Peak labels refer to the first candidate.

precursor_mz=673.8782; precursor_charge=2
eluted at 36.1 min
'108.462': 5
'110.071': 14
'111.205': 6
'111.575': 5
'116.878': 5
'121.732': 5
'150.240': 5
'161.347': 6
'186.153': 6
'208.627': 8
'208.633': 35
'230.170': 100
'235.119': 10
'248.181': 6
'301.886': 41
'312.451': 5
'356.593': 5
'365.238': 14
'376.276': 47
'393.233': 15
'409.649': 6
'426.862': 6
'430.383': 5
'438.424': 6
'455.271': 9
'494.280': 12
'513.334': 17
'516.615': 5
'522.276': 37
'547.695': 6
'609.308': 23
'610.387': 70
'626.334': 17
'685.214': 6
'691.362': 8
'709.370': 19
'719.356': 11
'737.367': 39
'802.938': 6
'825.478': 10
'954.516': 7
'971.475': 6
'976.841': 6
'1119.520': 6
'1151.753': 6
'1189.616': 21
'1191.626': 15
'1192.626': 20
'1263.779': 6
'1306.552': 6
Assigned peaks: 110.071 = immonium H, 230.170 = whole tag, 235.119 = int PH, 365.238 = a1, 376.276 = y1, 393.233 = b1, 494.280 = a2, 513.334 = y2, 522.276 = b2, 609.308 = b3, 610.387 = y3, 709.370 = a4, 719.356 = b4-H2O, 737.367 = b4, 825.478 = y5, 954.516 = y6, 971.475 = b6
Candidate: (tmt)-YESQPHK(tmt)
Posterior probability: 99%
Modifications: a TMT 6/10/11-plex tag on the N-terminus and a TMT 6/10/11-plex tag on K7
Formula: C55[13C]8H97N13[15N]2O17
Cleavages seen: 6 of 6
Source protein: Isoform 3 of Titin (Ttn, A2ASS6-3)
Residues: 3998-4004
Species: Mus musculus
Observed mass: 1345.742 Da
Order not shown by the fragments: none

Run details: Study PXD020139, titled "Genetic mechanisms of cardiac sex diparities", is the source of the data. The sample was obtained from Mus musculus. Hearts lysed with or without subcellular fractionation, reduced (TCEP), alkylated (CAM), methanol/chloroform precipitated, trypsin digested, TMT 10-plex labelled (adult) or label-free (e9.5), StageTip or high-pH reversed-phase fractionated into 10 fractions, LC-MS/MS on Q Exactive HF. The sample: material: heart; mixed conditions: sexes and strains or genotypes in one TMT set; fraction: 3. The enzyme used for digestion was trypsin. Precursors were fragmented using HCD; instrument: Q Exactive HF.